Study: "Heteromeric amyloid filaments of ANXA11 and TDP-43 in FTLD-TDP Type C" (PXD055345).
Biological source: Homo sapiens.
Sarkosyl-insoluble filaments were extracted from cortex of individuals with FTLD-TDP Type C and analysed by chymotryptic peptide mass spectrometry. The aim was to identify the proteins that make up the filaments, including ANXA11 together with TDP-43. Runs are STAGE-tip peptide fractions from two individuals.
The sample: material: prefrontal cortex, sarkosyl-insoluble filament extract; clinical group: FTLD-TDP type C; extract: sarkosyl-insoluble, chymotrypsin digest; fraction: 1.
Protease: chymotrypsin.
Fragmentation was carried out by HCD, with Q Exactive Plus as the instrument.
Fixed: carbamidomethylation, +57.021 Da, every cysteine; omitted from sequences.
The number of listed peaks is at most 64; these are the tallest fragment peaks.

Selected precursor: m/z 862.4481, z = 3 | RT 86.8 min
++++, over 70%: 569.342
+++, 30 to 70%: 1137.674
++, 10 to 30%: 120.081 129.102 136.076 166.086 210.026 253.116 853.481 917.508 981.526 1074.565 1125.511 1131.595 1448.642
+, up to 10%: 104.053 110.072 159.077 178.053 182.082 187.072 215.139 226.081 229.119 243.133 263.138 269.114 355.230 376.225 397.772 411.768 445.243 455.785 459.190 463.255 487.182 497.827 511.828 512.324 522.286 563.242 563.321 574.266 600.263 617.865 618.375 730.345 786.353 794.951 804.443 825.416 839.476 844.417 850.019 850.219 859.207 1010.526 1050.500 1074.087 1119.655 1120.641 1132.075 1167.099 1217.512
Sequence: RLRSPVISIDPPSSTVQQGQDASF
Estimated confidence: firm
Alternatives: -
Formula: C111H181N33O38; Calculated monoisotopic mass: 2584.3245 Da; Matched intensity: 54%; Bonds covered: 12 of 23; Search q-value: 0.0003; Neutral mass: 2584.322 Da; Residues whose order the peaks leave open: R1-V6, S8-I9, P12-V16, G19-Q20
Labelled peaks: 120.081 [F immonium]; 159.077 [internal AS]; 166.086 [y1]; 187.072 [internal DA]; 229.119 [internal ID]; 253.116 [y2]; 355.230 [b6^2+]; 411.768 [b7^2+]; 511.828 [b9^2+]; 569.342 [b10^2+]; 617.865 [b11^2+]; 794.951 [b15-H2O^2+]; 853.481 [b16^2+]; 917.508 [b17^2+]; 981.526 [b18^2+]; 1074.087 [b20^2+]; 1119.655 [b10-H2O]; 1120.641 [b10-NH3]; 1131.595 [b21^2+]; 1137.674 [b10]; 1167.099 [b22^2+]; 1448.642 [y14]